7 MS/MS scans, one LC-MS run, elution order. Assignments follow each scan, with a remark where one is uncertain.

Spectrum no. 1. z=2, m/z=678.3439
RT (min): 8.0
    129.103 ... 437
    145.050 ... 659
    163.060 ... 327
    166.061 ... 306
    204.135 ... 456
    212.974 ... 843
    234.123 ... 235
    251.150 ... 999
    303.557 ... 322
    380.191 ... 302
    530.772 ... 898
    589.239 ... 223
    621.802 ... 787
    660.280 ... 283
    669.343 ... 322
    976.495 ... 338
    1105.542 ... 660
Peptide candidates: {"LHEEEEEKKGK": "90%"}
Theoretical neutral mass: 1354.6729 Da
Error: +0.3 ppm
Order taken from the database: E4-K9, G10-K11
Annotated peaks:
y1-H2O: 129.103
y2: 204.135
b2: 251.150
b3: 380.191
y10^2: 621.802
precursor-H2O^2: 669.343
y8: 976.495
y9: 1105.542

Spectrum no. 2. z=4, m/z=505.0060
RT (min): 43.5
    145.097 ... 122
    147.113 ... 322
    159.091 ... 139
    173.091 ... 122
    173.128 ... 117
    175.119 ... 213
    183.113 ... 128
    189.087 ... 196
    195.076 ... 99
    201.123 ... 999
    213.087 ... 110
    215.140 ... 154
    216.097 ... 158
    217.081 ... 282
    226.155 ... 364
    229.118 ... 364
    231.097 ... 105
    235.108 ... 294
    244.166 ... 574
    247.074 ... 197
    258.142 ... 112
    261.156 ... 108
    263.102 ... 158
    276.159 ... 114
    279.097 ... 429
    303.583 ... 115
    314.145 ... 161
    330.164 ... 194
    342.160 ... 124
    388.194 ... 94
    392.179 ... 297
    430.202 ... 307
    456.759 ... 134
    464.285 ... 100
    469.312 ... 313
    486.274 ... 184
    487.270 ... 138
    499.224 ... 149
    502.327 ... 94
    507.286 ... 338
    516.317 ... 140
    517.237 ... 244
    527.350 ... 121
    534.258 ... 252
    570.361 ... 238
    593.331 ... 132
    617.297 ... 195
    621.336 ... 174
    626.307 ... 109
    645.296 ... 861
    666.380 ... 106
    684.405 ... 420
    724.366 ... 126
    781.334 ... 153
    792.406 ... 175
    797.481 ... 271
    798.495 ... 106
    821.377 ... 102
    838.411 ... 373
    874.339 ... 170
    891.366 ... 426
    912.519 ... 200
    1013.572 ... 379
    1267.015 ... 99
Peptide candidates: {"GRSESQMDITDINTPKPK": "99%"}
Theoretical neutral mass: 2015.9946 Da
Error: +0.1 ppm
Order taken from the database: G1-E4, P15-K16
Annotated peaks:
y1: 147.113
y2-H2O: 226.155
y2: 244.166
b6-H2O^2: 314.145
internal DIT: 330.164
b4: 430.202
y8^2: 456.759
y4: 469.312
b5-H2O: 499.224
y9^2: 507.286
b5: 517.237
y5: 570.361
a6: 617.297
y11^2: 621.336
b6: 645.296
y6: 684.405
y7: 797.481
b8-NH3: 874.339
b8: 891.366
y8: 912.519
y9: 1013.572
Likely co-fragmented peptide: ATNMEFAVK [z=2] - b2 173.091, y4 464.285, y5 593.331, y6 724.366, y7 838.411

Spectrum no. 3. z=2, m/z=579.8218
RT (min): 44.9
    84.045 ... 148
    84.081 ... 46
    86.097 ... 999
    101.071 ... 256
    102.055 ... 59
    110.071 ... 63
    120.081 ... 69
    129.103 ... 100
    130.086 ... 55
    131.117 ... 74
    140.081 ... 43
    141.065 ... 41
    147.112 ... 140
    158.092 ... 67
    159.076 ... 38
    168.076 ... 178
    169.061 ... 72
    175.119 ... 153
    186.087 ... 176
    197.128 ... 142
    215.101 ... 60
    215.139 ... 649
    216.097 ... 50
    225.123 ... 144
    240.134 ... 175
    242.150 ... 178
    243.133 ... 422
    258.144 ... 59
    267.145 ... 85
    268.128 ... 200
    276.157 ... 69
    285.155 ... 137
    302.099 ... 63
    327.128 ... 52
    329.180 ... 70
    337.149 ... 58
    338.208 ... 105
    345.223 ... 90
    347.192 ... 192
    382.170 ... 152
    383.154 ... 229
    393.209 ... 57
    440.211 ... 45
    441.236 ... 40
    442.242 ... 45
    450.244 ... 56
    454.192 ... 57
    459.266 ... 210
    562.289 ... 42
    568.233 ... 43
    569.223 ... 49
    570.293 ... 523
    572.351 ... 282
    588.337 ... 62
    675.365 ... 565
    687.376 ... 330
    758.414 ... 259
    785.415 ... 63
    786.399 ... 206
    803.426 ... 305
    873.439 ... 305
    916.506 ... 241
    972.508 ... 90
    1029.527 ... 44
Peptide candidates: {"ELLQSQLAEK": "99%"}
Theoretical neutral mass: 1157.6292 Da
Error: -0.1 ppm
Order taken from the database: E1-L2, Q6-L7
Annotated peaks:
imm E-H2O: 84.045
imm K-NH3: 84.081
imm L/I: 86.097
imm Q: 101.071
a1: 102.055
y1-H2O: 129.103
y1-NH3: 130.086
y1: 147.112
a2: 215.139
internal QS: 216.097
b2-H2O: 225.123
internal LQ: 242.150
b2: 243.133
y2-H2O: 258.144
y2: 276.157
y3-H2O: 329.180
b3-H2O: 338.208
y3: 347.192
y7-H2O^2: 393.209
y8-NH3^2: 450.244
y5: 588.337
y6: 675.365
y7-H2O: 785.415
y7-NH3: 786.399
y7: 803.426
y8: 916.506
Likely co-fragmented peptide: QGVDADINGLR [z=2] - y1 175.119, b2 186.087, b3 285.155, y3 345.223, y4 459.266, y5 572.351, y6 687.376, y7 758.414, y8 873.439, y9 972.508, y10 1029.527

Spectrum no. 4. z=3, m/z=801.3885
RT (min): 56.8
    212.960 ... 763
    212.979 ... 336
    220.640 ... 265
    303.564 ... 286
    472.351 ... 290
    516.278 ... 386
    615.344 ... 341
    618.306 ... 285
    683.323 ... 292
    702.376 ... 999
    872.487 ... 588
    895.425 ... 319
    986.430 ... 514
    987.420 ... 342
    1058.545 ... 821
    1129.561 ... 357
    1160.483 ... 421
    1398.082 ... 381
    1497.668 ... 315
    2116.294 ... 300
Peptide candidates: {"GALAGSSM[Oxidation]PADADLAGEGISVNTGPK": "60%"}
Annotated peaks:
y5: 516.278
y6: 615.344
y7: 702.376
y9: 872.487
y11: 1058.545
b13: 1160.483

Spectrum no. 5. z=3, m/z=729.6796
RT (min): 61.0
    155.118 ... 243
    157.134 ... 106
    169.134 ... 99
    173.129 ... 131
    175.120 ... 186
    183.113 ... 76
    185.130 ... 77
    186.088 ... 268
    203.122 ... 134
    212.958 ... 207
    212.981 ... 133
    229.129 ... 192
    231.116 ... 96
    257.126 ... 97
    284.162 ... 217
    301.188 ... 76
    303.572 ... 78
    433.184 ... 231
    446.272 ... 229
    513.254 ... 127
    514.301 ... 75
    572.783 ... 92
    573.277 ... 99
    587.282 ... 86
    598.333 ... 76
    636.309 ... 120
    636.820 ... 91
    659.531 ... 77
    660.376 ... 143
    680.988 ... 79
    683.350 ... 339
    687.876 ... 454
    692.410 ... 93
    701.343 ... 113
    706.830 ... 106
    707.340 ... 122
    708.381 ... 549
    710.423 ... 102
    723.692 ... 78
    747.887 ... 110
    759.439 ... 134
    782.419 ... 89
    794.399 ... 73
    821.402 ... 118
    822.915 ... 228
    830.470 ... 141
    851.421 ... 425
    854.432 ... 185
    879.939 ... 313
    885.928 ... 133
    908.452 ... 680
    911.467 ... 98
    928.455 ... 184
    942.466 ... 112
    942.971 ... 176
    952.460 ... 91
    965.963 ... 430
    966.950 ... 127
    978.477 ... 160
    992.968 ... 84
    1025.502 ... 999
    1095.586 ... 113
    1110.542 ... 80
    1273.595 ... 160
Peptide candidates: {"GAGADGGGGGDGYGSLRPGWPVAR": "90%"}
Theoretical neutral mass: 2186.0253 Da
Error: -3.8 ppm
Order taken from the database: G1-G3, G10-D11, G12-Y13, G14-R17, P18-A23
Annotated peaks:
y1: 175.120
b3: 186.088
y2-NH3: 229.129
b4: 257.126
y11^2: 598.333
y13^2: 708.381
precursor-H2O^3: 723.692
y7: 782.419
y15^2: 794.399
y16^2: 822.915
y17^2: 851.421
y18^2: 879.939
y19^2: 908.452
y20^2: 965.963
y21-NH3^2: 992.968

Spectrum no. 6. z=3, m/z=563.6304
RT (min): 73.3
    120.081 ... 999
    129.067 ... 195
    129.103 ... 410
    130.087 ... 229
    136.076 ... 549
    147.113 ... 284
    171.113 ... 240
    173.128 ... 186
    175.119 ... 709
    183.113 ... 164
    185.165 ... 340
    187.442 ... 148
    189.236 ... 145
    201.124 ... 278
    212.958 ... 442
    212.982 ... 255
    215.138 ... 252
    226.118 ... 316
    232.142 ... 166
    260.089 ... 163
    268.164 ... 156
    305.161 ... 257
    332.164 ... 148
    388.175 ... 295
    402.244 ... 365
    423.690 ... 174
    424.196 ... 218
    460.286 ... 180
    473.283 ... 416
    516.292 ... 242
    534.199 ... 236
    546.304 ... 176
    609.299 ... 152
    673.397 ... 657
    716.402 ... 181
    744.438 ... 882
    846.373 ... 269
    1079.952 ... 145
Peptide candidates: {"QC[Propionamide]SSGLQAVASIAGGIR": "90%"}
Theoretical neutral mass: 1687.8676 Da
Error: +1.1 ppm
Order taken from the database: Q1-G5, L6-A8, S11-I12, G14-I16
Annotated peaks:
y1: 175.119
y4: 402.244
y5: 473.283
b5: 534.199
y7: 673.397
y8: 744.438
b8: 846.373

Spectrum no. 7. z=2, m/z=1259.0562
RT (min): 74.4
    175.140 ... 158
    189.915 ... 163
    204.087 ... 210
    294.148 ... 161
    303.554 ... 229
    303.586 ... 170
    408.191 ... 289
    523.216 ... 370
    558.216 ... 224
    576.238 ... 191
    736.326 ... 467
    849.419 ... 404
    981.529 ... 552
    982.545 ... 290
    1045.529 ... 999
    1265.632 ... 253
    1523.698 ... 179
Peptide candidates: {"EVMDTWTNQM[Oxidation]GYPVLNVDNM[Oxidation]K": "90%"}
Theoretical neutral mass: 2516.1022 Da
Error: -1.7 ppm
Order taken from the database: E1-T5, W6-M10, G11-Y12, P13-V14, N16-V17, M20-K21
Annotated peaks:
y2: 294.148
y3: 408.191
y4: 523.216
b5-H2O: 558.216
b5: 576.238
y6: 736.326
y7: 849.419
y9: 1045.529
y11: 1265.632
y13-NH3: 1523.698

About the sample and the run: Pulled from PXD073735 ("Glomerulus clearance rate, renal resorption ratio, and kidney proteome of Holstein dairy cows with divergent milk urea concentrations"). The sample comes from Bos taurus. The sample: strain: German Holstein; material: kidney cortex and medulla; medium: total mixed ration, 15% crude protein. Protease: trypsin. Instrument: Q Exactive HF.